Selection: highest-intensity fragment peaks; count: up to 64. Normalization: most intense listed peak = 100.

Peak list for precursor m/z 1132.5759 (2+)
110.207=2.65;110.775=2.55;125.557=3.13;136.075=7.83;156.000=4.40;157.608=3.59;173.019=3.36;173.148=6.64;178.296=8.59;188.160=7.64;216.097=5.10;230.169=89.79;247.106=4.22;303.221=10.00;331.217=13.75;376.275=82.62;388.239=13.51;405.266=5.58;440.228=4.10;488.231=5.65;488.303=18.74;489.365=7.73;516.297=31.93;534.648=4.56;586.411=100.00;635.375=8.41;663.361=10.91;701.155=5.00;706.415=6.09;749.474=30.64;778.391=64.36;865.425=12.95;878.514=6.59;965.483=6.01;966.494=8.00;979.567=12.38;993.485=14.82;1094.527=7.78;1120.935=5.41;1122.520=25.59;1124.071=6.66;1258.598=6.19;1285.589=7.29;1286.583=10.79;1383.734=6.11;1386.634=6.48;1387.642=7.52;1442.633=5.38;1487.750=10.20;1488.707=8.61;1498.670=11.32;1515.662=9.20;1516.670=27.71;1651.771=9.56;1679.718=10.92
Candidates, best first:
1) (tmt)-TGQFDSQEYTEYPLK(tmt) [0.99]
Elemental formula: C97[13C]8H156N20[15N]2O33
Mass error: -1.8 ppm
Cleavages seen: 13 of 14
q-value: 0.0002
Species: Mus musculus
Precursor neutral mass: 2263.137 Da
Order not shown by the fragments: P13-L14
Fragment annotation: 136.075: Imm-Y | 216.097: int(SQ) | 230.169: tag ion | 303.221: a1 | 331.217: b1 | 376.275: y1 | 388.239: b2 | 488.303: a3 | 516.297: b3 | 586.411: y3 | 663.361: b4 | 749.474: y4 | 778.391: b5 | 865.425: b6 | 878.514: y5 | 965.483: a7 | 979.567: y6 | 993.485: b7 | 1094.527: a8 | 1122.520: b8 | 1124.071: precursor-NH3^2 | 1285.589: b9 | 1286.583: b9 iso1 | 1386.634: b10 | 1387.642: b10 iso1

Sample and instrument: The study's record names Homo sapiens and Mus musculus. Conditions of this sample: method: TMT isobaric labelling, high pH reversed-phase fractionation, nanoLC-MS/MS DDA; fraction: fraction 10. The proteins had been digested by trypsin. Spectra were acquired by HCD fragmentation.